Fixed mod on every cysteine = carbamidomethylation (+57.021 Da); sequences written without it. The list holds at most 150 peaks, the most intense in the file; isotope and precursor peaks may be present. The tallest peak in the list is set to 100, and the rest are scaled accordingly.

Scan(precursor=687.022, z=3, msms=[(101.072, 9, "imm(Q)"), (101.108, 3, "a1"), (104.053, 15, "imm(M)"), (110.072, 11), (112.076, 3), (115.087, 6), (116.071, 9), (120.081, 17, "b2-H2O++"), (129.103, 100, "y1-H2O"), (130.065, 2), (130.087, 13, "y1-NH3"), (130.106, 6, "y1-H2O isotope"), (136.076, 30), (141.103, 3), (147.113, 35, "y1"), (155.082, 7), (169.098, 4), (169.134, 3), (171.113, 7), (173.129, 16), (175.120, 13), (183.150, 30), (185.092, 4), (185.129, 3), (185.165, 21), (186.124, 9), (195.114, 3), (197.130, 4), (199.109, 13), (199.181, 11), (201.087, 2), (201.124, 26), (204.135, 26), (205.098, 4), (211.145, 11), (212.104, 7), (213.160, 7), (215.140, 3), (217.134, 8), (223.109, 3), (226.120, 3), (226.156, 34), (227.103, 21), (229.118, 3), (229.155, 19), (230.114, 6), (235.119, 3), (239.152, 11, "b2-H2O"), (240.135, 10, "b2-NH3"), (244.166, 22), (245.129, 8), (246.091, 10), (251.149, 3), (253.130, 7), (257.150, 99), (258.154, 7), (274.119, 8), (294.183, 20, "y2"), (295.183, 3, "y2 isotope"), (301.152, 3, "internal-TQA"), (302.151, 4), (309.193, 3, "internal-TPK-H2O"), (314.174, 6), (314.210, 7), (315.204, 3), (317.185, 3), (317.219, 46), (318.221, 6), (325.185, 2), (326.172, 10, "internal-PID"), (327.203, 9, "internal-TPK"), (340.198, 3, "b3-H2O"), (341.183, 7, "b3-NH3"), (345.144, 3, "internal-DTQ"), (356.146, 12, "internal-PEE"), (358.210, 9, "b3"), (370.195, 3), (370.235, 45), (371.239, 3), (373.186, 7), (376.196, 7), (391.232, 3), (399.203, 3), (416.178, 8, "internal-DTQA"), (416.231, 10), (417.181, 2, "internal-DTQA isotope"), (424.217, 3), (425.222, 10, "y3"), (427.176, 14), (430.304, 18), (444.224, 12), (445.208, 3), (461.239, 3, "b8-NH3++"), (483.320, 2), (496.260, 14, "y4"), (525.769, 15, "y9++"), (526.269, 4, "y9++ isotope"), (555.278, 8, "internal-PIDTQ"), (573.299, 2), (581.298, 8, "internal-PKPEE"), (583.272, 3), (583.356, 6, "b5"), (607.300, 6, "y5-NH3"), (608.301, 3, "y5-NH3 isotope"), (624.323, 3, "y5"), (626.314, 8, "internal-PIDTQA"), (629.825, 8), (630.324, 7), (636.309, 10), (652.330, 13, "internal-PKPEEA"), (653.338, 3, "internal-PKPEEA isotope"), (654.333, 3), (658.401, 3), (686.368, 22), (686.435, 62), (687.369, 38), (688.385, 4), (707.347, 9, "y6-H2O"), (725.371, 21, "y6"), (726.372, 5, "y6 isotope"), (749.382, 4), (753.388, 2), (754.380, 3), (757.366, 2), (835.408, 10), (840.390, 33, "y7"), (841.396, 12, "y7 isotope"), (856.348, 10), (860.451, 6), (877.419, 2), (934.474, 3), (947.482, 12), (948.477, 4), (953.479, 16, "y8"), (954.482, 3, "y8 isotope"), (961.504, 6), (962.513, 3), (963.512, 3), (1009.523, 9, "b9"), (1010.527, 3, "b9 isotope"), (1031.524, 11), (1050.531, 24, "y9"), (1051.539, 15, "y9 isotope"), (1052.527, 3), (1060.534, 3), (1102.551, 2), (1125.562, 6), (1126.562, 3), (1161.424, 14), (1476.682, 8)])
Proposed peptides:
#1 KQTPKPEEAPIDTQAMFK	99%
PTMs: none
Monoisotopic mass: 2058.0456 Da
Share of listed intensity explained: 35%
Protein's organism: Neurospora crassa

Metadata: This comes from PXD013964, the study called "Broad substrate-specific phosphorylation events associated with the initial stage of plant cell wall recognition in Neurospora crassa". Taxon: Neurospora crassa. The sample: strain: FGSC 2489; genotype: wild type; medium: Vogel's salts, pre-grown on 2% sucrose; treatment: cellobiose; dose: 0.5%; time: 2 minute. The proteins had been digested by trypsin. Spectra from Q Exactive.